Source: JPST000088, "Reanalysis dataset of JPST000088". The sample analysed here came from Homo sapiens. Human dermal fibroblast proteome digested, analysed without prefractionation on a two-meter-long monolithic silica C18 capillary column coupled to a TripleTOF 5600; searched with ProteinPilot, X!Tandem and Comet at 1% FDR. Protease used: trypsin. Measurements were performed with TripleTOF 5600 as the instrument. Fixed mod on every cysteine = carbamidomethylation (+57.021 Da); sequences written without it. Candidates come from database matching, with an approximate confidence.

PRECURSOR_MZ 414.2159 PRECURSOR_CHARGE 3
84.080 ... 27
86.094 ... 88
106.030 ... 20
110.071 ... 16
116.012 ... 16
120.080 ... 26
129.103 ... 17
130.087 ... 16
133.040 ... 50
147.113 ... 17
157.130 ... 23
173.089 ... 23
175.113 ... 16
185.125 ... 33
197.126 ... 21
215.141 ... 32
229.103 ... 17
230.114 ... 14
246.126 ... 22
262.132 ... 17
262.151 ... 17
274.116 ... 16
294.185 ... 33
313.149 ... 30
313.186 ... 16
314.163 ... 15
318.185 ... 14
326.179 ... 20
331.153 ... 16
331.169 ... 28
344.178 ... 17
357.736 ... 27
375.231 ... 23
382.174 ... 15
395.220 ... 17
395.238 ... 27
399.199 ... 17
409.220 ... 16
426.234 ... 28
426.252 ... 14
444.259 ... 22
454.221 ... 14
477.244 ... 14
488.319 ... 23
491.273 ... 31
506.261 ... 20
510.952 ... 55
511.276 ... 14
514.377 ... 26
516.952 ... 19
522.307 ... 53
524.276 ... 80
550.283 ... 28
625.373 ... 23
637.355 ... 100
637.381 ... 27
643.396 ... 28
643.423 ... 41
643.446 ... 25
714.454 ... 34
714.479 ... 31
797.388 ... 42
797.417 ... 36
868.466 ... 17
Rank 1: TAGTICLETFK [very strong, 99%]
Mods: only the fixed ones | Monoisotopic mass: 1239.6169 Da | Intensity explained: 34% | Bond coverage: 7 of 10 | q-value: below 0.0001 | Precursor neutral mass: 1239.626 Da | Residues whose order the peaks leave open: T1-A2, T4-I5, E8-T9
Interpreted peaks:
- y1 +K, 147.11
- y2 +F, 294.19
- y4 +ET, 524.28
- y5 +L, 637.36
- y6 +C, 797.39
- y6(2+), 399.20
- y8(2+) +TI, 506.26
- b2 +TA, 173.09
- b3 +G, 230.11
- y1-H2O, 129.10
- y1-NH3, 130.09
- b4-H2O, 313.15
- b5-H2O, 426.23
- imm. K-NH3, 84.08
- imm. L/I, 86.09
- imm. F, 120.08